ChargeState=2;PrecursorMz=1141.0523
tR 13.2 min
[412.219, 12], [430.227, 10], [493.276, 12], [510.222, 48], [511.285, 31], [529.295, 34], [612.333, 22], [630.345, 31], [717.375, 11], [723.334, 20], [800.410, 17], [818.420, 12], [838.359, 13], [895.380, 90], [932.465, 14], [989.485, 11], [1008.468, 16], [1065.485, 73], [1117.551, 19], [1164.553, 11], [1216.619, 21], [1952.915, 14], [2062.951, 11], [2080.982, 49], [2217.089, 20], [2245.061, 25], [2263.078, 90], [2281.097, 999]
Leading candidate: TVGATVTSTNGQVGIGDNVSM(ox)EK, confident, 99%
Modifications: oxidation on M21
Formula: C92H157N27O38S
Mass error: -0.1 ppm
Matched intensity: 91%
Bond coverage: 16 of 22
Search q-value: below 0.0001
Source protein: Outer membrane autotransporter barrel domain protein (Amuc_0687, B2UPY9)
Observed mass: 2280.090 Da
Order not fixed by the main ion series: T1-V2, G3-A4, N18-V19, S20-K23
Explained peaks: 510.222 [y4] | 723.334 [y6] | 838.359 [y7] | 895.380 [y8] | 1008.468 [y9] | 1065.485 [y10] | 1164.553 [y11] | 1952.915 [y19] | 2080.982 [y21] | 430.227 [b5] | 529.295 [b6] | 630.345 [b7] | 717.375 [b8] | 818.420 [b9] | 932.465 [b10] | 989.485 [b11] | 1117.551 [b12] | 1216.619 [b13] | 2062.951 [y21-H2O] | 412.219 [b5-H2O] | 511.285 [b6-H2O] | 612.333 [b7-H2O] | 800.410 [b9-H2O] | 2281.097 [p]

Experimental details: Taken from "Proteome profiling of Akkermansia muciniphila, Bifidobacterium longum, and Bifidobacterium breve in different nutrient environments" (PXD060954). Source species: Akkermansia muciniphila ATCC BAA-835. The sample: strain: ATCC BAA-835; treatment: monoculture; medium: BHI base medium; material: cell pellet; time: 24 h. Proteolytic enzyme: trypsin. The instrument used was timsTOF Pro.